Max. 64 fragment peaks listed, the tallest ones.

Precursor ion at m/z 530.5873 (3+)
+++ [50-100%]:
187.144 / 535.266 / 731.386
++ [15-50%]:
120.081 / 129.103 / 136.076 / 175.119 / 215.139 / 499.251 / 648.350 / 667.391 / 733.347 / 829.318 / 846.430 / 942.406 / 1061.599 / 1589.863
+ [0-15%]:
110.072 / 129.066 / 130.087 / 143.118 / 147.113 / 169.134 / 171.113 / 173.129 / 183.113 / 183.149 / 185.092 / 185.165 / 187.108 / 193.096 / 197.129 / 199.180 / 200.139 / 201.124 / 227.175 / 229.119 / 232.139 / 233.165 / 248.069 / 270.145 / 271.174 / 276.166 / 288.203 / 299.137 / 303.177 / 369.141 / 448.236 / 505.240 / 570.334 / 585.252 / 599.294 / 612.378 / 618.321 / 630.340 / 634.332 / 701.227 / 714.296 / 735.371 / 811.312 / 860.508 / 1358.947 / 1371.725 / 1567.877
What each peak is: {"175.119": "y1", "271.174": "y2-NH3", "288.203": "y2", "448.236": "y3", "535.266": "y4", "585.252": "b5", "630.340": "y5-H2O", "648.350": "y5", "701.227": "internal-PEDDED", "714.296": "b6", "811.312": "b7-H2O", "829.318": "b7", "942.406": "b8"}
Sequences that fit:
1) KPEDDEDLLSC[Carbamidomethyl]LR | 99%
Modified residues: carbamidomethylation on C11 | Chemical formula: C65H108N18O26S | Explained intensity: 31% | Bonds covered: 8 of 12 | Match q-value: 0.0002 | From protein: Carboxylesterase type B domain-containing protein (SMACR_05619, A0A8S8ZQJ7)

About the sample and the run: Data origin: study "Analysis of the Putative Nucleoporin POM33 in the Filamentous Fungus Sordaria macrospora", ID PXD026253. Source species: Sordaria macrospora. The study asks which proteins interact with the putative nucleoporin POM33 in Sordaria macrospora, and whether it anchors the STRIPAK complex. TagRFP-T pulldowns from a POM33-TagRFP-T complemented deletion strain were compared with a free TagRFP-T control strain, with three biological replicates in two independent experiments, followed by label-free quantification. Experimental condition: material: mycelium; medium: biomalt maize medium (BMM), liquid; time: 3 days growth; extract: anti-TagRFP-T pulldown, in-gel tryptic digest. Proteolysis was carried out with trypsin. Instrument of acquisition: Q Exactive HF. The software merged each recognised isotope cluster into one peak at charge 1.